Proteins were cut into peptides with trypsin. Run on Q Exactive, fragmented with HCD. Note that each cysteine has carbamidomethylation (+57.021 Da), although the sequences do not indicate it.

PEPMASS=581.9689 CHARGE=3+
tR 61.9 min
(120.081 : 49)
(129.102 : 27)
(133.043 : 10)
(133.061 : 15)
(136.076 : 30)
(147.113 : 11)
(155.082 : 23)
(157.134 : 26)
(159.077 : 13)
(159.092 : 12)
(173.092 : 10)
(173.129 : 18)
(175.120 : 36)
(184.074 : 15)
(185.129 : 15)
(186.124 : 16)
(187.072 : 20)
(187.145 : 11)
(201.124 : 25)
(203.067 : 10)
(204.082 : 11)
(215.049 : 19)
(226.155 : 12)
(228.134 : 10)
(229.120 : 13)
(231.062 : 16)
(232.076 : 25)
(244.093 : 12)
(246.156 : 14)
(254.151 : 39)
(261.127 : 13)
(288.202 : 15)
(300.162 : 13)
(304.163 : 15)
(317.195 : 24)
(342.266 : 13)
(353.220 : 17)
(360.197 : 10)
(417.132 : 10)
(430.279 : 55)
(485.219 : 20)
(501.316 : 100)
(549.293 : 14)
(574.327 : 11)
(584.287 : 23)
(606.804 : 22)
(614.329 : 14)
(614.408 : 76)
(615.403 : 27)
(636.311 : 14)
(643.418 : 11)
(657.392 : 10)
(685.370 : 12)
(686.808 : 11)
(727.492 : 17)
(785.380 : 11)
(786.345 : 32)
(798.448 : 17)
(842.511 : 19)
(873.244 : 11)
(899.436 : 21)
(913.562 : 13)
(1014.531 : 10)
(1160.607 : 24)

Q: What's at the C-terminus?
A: Arginine [R].

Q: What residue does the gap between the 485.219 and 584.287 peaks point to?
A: The gap is 99.068, which matches valine (V), residue mass 99.068.

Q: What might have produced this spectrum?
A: ACPGVVSCADILALAAR
Match confidence: 95%

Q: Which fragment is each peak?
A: 501.32 -> y5 | 614.41 -> y6 | 430.28 -> y4 | 254.15 -> int PGV | 175.12 -> y1 | 232.08 -> b2 | 317.20 -> y3 | 1160.61 -> y11 | 584.29 -> b6 | 485.22 -> b5 | 842.51 -> y8 | 727.49 -> y7 | 353.22 -> int PGVV | 246.16 -> y2 | 204.08 -> a2 | 133.04 -> C(cam) immonium

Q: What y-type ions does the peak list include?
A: y1, y2, y3, y4, y5, y6, y7, y8 and y11.

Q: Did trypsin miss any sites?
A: Missed cleavages: none.